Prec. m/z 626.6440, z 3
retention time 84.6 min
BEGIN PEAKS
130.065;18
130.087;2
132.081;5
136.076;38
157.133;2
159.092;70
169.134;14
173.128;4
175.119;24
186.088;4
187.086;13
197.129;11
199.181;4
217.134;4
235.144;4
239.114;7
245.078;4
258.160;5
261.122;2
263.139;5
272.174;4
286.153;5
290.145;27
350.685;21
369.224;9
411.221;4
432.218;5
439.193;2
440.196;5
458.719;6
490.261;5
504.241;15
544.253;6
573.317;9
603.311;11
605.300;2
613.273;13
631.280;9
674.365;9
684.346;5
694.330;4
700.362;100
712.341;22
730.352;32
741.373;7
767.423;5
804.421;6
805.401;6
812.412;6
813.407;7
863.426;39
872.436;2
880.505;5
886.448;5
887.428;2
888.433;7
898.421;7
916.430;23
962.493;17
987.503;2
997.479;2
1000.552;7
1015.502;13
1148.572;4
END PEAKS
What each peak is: {"y(1)+ +R": 175.119, "y(2)+ +D": 290.145, "y(4)+ +VD": 504.241, "y(5)+ +V": 603.311, "y(6)+ +P": 700.362, "y(6)++": 350.685, "y(7)+ +Y": 863.426, "y(7)++": 432.218, "y(8)+ +V": 962.493, "y(9)+ +W": 1148.572, "b(2)+ +HT": 239.114, "b(5)+ +SFA": 544.253, "b(6)+ +S": 631.280, "b(7)+ +V": 730.352, "b(8)+ +W": 916.430, "b(8)++": 458.719, "b(9)+ +V": 1015.502, "b(6)-H2O+": 613.273, "b(7)-H2O+": 712.341, "b(8)-H2O+": 898.421, "a(8)+": 888.433, "a(9)+": 987.503, "PV-CO internal": 169.134, "PV internal": 197.129, "VY-CO internal": 235.144, "VW-CO internal": 258.160, "YP internal": 261.122, "VY internal": 263.139, "VW internal": 286.153, "PVVD internal": 411.221, "immonium Y": 136.076, "immonium W": 159.092}
Proposed peptide: HTSFASVWVYPVVDDR
Posterior probability: 0.99
Mods: none
Theoretical neutral mass: 1876.9108 Da
Explained intensity: 77%
Bond coverage: 11 of 15
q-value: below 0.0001

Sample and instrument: The sample derives from Methylocystis hydrogenophila. The sample: strain: SC2; material: cells. Digestion protease: trypsin. What were the spectra measured on? Q Exactive.